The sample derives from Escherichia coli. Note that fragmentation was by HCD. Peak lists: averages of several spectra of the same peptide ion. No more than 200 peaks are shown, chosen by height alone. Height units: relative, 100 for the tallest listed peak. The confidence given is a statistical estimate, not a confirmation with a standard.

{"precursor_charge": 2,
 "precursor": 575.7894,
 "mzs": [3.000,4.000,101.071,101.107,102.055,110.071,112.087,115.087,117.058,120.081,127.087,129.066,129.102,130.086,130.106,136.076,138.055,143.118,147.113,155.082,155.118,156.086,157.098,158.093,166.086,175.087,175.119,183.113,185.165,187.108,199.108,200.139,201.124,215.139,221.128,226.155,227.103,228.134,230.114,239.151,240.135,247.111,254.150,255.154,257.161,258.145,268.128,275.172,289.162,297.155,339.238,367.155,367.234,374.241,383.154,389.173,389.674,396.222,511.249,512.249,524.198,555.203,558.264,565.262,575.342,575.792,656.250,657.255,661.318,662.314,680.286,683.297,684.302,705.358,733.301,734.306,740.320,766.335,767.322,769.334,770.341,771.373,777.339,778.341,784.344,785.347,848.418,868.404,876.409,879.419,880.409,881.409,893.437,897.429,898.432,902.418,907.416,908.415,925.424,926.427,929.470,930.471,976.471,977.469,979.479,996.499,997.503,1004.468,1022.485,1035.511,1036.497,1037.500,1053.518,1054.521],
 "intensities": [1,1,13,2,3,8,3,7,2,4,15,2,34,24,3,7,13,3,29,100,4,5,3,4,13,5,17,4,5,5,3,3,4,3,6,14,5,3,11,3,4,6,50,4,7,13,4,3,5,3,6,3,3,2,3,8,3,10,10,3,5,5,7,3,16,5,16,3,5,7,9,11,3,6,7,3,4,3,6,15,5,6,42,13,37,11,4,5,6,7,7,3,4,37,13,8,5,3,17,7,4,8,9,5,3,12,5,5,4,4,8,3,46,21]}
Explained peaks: 147.113 y(1) +K; 275.172 y(2) +Q; 374.241 y(3) +V; 511.249 y(4) +D[Cation:Na]; 683.297 y(6) +GD; 784.344 y(7) +T; 897.429 y(8) +I; 996.499 y(9) +V; 1053.518 y(10) +G; 155.082 b(2) +PG; 254.150 b(3) +V; 367.234 b(4) +I; 777.339 b(8); 876.409 b(9) +V; 1004.468 b(10) +Q; 129.102 y(1)-H2O; 130.086 y(1)-NH3; 257.161 y(2)-H2O; 258.145 y(2)-NH3; 766.335 y(7)-H2O; 767.322 y(7)-NH3; 879.419 y(8)-H2O; 880.409 y(8)-NH3; 979.479 y(9)-NH3; 1035.511 y(10)-H2O; 1036.497 y(10)-NH3; 127.087 a(2); 226.155 a(3); 339.238 a(4); 848.418 a(9); 976.471 a(10); 575.792 p^2; 157.098 internal-GV; 200.139 internal-VQ-CO; 215.139 internal-IT; 228.134 internal-VQ; 101.071 imm(Q); 101.107 imm(K); 130.106 y(1)-H2O 13C; 156.086 b(2) 13C; 255.154 b(3) 13C; 512.249 y(4) 13C; 684.302 y(6) 13C; 778.341 b(8) 13C; 785.347 y(7) 13C; 881.409 y(8)-NH3 13C; 898.432 y(8) 13C; 977.469 a(10) 13C; 997.503 y(9) 13C; 1037.500 y(10)-NH3 13C; 1054.521 y(10) 13C
Shortlist:
* PGVITGDDVQK plus a sodium ion in place of a proton (+21.982 Da), site not determined [secure, 99%]
From protein: Fructose-bisphosphate aldolase class 2 (fbaA, P0AB71)